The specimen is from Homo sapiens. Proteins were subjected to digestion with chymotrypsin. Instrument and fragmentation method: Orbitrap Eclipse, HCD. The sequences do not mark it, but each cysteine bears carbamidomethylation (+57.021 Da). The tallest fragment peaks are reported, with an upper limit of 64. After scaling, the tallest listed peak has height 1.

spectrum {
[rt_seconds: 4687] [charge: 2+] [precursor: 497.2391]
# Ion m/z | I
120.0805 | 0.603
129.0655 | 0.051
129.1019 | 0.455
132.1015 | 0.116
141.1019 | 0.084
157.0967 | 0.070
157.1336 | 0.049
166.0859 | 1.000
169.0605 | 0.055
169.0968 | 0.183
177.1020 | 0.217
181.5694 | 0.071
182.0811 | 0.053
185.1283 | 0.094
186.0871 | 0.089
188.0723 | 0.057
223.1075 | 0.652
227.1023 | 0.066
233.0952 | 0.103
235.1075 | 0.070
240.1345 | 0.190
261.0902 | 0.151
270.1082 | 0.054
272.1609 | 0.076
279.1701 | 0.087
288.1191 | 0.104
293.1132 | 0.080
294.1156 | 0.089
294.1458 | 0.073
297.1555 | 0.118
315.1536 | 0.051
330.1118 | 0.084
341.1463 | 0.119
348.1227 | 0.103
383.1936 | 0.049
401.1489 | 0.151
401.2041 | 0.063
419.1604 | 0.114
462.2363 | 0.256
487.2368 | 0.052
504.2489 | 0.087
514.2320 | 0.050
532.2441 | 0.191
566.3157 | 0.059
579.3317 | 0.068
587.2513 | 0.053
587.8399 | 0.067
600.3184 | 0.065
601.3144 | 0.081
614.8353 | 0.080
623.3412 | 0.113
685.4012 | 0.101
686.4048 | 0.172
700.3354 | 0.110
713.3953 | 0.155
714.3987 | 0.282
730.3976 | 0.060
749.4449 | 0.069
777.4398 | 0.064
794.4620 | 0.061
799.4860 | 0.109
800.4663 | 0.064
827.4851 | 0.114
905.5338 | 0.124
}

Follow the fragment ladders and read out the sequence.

The 2+ precursor at m/z 497.2391 corresponds to a neutral mass of 992.464 Da.

y ions, from the C-terminus, starting at water plus a proton (19.018):
y1 166.0859: +147.0681 = F
y2 223.1075: +57.0216 = G
y3 294.1458: +71.0383 = A
y5 462.2363: +168.0905 = a gap that could be A + P
Delta (MH+ - last y): 531.23 = a gap, left open

b ladder, starting at 1.007 for a proton, read from the N-terminus:
b2 261.0902: +260.0829 = a gap that could be E + M
b3 348.1227: +87.0325 = S
b4 419.1604: +71.0377 = A
b5 532.2441: +113.0837 = L/I
b7 700.3354: +168.0913 = a gap that could be A + P
Interval from the last b ion to the full peptide (MH+ less H2O): 275.12 = a gap that could be F + Q, or K + M(+15.99)

What the steps support is <260.0829>SAL<168.0913>AGF; they leave the rest open. L = Leu or Ile.

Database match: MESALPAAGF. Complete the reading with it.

Gap 260.0829 -> ME (260.083)
Gap 168.0913 -> PA (168.090)
Peptide mass: 992.464 Da (calculated).

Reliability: 0.99
Peaks accounted for:
mz,ion
166.0859,y1 +F
223.1075,y2 +G
294.1458,y3 +A
462.2363,y5 +PA
261.0902,b2 +ME
348.1227,b3 +S
419.1604,b4 +A
532.2441,b5 +L
700.3354,b7 +PA
330.1118,b3-H2O
401.1489,b4-H2O
514.2320,b5-H2O
233.0952,a2
504.2489,a5
129.0655,internal AG
141.1019,internal PA-CO
157.1336,internal AL-CO
169.0968,internal PA
185.1283,internal AL
240.1345,internal PAA
270.1082,internal ESA-H2O
272.1609,internal SAL
288.1191,internal ESA
297.1555,internal PAAG
401.2041,internal ESAL
120.0805,Imm-F